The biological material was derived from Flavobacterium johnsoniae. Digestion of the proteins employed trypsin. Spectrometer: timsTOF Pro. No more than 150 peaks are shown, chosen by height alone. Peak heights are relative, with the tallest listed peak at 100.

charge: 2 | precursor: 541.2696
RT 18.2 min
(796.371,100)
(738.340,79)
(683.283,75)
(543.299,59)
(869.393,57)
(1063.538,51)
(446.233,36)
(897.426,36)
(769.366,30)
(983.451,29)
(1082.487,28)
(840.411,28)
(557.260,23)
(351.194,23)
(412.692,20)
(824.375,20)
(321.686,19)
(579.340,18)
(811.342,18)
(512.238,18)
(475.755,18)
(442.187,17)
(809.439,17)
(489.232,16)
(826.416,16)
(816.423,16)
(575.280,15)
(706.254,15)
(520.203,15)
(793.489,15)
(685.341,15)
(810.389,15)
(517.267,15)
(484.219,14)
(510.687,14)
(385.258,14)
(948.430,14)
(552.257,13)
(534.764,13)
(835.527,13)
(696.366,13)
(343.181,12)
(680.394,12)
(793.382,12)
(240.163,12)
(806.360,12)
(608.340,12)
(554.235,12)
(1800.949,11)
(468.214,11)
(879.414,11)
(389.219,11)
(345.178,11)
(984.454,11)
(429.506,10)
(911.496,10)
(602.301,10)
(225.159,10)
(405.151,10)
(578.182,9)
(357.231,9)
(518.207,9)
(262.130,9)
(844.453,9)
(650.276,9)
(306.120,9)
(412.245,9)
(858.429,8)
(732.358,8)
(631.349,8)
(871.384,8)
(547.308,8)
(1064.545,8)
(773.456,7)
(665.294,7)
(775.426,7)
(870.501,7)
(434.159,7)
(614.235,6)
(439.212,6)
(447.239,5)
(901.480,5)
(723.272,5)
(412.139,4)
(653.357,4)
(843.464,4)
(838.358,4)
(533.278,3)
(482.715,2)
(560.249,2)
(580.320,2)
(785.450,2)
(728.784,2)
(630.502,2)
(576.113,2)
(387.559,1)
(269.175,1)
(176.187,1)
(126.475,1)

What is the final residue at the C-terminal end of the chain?
Lysine, i.e. K.

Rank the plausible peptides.
VIMYEGNQK
Match confidence: 99%

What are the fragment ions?
738.340 y6, 869.393 y7, 446.233 y4, 557.260 y5-H2O, 575.280 y5, 389.219 y3, 447.239 y4 isotope

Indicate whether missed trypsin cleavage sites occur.
No missed cleavages.